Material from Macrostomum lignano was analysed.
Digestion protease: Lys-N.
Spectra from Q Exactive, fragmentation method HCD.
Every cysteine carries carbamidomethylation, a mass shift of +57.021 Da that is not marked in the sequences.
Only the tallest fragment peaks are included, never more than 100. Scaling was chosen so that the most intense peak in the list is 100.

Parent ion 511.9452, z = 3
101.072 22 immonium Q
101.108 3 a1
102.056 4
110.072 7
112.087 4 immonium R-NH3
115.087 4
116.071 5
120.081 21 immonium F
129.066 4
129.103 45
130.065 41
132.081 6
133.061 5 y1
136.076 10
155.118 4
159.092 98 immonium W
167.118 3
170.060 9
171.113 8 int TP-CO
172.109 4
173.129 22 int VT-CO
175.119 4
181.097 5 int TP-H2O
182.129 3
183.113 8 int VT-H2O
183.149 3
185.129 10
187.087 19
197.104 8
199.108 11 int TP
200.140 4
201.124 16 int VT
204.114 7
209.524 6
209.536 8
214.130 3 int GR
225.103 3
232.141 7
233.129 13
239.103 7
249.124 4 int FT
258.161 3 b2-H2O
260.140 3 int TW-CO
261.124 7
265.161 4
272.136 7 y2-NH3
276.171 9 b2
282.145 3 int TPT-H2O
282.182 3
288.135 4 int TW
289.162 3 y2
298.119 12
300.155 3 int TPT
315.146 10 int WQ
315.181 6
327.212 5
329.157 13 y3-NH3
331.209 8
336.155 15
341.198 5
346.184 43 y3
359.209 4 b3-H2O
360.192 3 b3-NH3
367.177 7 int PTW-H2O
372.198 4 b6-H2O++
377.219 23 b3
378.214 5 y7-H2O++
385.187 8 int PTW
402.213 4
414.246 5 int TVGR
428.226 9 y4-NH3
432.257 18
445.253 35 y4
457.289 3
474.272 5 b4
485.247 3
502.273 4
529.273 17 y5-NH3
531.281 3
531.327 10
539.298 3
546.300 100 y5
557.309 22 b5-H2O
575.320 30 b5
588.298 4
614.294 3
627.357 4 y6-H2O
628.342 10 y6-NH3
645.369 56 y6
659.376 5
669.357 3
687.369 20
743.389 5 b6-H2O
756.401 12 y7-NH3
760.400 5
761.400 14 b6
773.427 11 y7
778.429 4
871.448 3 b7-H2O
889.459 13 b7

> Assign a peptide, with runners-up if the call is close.
1. KFTPTWQVTVGRN (confident, 99%)

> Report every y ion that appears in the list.
y1, y2, y3, y4, y5, y6 and y7.

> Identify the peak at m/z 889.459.
You are looking at b7 at m/z 889.459, which corresponds to the first 7 residues (KFTPTWQ), charge 1+.